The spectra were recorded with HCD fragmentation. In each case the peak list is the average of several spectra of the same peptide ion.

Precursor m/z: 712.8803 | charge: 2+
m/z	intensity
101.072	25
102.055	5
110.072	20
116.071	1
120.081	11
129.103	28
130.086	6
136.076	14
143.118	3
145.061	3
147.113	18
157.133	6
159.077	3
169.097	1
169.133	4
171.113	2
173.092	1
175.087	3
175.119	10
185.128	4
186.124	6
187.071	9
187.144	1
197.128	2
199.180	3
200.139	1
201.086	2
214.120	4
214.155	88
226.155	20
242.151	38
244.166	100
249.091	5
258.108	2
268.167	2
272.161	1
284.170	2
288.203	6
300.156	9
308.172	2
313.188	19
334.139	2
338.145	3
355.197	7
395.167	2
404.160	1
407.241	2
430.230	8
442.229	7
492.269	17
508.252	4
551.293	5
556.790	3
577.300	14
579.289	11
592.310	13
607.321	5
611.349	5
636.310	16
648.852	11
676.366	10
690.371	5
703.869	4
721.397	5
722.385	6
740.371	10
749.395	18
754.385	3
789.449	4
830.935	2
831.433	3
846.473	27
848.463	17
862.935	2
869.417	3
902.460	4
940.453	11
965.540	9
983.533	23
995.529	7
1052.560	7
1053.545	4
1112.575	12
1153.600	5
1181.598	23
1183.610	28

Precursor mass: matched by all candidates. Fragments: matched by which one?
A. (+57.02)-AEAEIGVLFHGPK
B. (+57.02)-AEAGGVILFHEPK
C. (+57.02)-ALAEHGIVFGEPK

Chosen: C ((+57.02)-ALAEHGIVFGEPK).

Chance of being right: 99%
Fragment annotation: a1+ (101.07); imm. E (102.06); imm. H (110.07); imm. F (120.08); y1-H2O+ (129.10); y1-NH3+ (130.09); int(GI-CO) (143.12); y1+ (147.11); int(LA-CO) (157.13); int(GE-CO) (159.08); int(GI) (171.11); int(AE-CO) (173.09); int(LA) (185.13); int(GE) (187.07); int(AE) (201.09); a2+ (214.16); y2-H2O+ (226.16); b2+ (242.15); y2+ (244.17); int(HGI) (308.17); b3+ (313.19); int(FGE) (334.14); int(AEH) (338.15); y3-H2O+ (355.20); int(AEHG) (395.17); int(HGIV) (407.24); y4+ (430.23); b4+ (442.23); y9++ (492.27); a5+ (551.29); y10++ (556.79); y5+ (577.30); b5+ (579.29); y11++ (592.31); b6+ (636.31); y12++ (648.85); y6+ (676.37); precursor-H2O++ (703.87); a7+ (721.40); b7+ (749.40); y7+ (789.45); y8+ (846.47); b8+ (848.46); y9+ (983.53); b9+ (995.53); b10+ (1052.56); y10+ (1112.58); a11+ (1153.60); b11+ (1181.60); y11+ (1183.61)